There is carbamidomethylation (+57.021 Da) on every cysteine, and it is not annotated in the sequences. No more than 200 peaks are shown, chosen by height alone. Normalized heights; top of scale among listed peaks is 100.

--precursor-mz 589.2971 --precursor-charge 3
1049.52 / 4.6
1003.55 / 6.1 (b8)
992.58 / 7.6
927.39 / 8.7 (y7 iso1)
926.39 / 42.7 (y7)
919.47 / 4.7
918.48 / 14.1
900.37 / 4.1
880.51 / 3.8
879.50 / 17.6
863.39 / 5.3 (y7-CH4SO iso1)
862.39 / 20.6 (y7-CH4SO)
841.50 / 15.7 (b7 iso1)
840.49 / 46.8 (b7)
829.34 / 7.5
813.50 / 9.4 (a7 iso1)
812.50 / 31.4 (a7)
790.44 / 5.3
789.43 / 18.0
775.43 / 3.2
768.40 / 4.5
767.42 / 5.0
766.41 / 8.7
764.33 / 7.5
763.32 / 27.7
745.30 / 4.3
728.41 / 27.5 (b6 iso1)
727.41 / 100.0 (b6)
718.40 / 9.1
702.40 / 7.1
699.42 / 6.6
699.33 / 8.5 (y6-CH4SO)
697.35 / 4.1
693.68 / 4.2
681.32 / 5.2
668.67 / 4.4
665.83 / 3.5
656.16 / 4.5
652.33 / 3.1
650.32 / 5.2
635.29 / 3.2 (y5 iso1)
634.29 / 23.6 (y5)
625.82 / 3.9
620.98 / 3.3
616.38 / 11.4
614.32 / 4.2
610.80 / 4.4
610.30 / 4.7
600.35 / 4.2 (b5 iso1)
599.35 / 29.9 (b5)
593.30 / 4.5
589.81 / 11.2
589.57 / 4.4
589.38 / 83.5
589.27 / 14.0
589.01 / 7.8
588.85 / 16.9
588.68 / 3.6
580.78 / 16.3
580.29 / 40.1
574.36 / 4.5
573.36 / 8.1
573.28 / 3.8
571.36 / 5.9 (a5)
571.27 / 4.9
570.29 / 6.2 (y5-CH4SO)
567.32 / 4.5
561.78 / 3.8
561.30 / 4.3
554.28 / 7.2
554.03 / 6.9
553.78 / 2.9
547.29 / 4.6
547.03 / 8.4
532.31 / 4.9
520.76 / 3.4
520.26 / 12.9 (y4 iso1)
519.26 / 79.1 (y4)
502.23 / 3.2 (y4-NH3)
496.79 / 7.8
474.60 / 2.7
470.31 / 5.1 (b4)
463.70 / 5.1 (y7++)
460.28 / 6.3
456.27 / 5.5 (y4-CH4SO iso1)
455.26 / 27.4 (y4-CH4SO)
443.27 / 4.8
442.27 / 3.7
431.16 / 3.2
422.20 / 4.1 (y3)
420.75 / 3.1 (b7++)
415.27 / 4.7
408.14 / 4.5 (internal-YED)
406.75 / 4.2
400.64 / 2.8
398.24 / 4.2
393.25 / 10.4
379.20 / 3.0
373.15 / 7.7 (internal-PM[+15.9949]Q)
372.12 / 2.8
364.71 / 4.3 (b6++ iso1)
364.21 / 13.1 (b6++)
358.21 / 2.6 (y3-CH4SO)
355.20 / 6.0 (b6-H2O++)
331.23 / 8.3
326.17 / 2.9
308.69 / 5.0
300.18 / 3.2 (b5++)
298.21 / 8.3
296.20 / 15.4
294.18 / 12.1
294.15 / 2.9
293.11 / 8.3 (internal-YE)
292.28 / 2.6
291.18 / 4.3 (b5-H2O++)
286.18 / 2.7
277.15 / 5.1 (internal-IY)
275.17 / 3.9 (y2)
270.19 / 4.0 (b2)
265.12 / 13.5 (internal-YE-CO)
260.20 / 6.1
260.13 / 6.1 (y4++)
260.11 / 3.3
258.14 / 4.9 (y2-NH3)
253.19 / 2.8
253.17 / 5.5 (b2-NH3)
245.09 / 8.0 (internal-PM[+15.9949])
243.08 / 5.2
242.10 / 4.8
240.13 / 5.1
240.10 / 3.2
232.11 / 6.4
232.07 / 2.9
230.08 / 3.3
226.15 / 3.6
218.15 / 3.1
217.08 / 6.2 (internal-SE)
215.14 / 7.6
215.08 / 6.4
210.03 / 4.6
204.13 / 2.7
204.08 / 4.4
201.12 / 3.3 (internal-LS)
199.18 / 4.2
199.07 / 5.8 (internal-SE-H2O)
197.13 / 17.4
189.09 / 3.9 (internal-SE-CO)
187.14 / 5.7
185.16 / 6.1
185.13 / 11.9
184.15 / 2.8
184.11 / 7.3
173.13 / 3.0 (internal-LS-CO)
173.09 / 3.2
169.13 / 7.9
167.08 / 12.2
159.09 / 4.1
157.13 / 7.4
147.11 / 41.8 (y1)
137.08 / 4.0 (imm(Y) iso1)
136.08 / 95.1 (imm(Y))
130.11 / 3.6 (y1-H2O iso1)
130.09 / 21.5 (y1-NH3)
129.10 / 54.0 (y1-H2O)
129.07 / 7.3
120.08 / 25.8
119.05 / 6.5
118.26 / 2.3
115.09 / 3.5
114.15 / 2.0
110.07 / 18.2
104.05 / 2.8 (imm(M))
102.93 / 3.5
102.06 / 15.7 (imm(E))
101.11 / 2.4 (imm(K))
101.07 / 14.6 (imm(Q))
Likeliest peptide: IRLSEQIYEDPM[+15.9949]QK (very high)
Elemental formula: C76H124N20O26S | Error: -1.2 ppm | Backbone bonds with an ion: 11 of 13 | Order taken from the database: I1-R2, L3-S4

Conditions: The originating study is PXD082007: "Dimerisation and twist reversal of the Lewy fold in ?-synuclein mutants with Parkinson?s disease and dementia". The sample was taken from Homo sapiens. Experimental condition: material: brain; extract: sarkosyl-insoluble fraction; clinical group: Parkinson's disease; method: label-free LC-MS/MS, Q Exactive Plus. The sample was digested using trypsin. Fragmentation was done with HCD.